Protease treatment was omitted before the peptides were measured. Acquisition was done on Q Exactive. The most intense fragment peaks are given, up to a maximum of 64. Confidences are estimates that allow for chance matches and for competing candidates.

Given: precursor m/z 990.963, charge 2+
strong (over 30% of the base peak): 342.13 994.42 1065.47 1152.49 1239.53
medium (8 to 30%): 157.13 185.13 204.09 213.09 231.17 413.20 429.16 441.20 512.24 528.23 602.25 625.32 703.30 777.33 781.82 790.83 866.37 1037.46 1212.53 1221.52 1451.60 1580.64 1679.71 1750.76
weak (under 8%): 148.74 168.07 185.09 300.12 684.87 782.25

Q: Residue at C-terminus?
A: V, valine.

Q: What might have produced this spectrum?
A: SDENRTYQASSPDEVALV, probability 0.99

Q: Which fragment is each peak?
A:
157.13 int(AL-CO)
185.09 int(SP)
185.13 int(AL)
213.09 int(PD)
231.17 y2
300.12 int(SPD)
342.13 int(PDE)
429.16 int(SPDE)
441.20 int(PDEV)
512.24 int(PDEVA)
602.25 b5
625.32 int(PDEVAL)
703.30 b6
781.82 b14-H2O++
790.83 b14++
866.37 b7
994.42 b8
1037.46 a9
1065.47 b9
1152.49 b10
1221.52 b11-H2O
1239.53 b11
1451.60 b13
1580.64 b14
1679.71 b15
1750.76 b16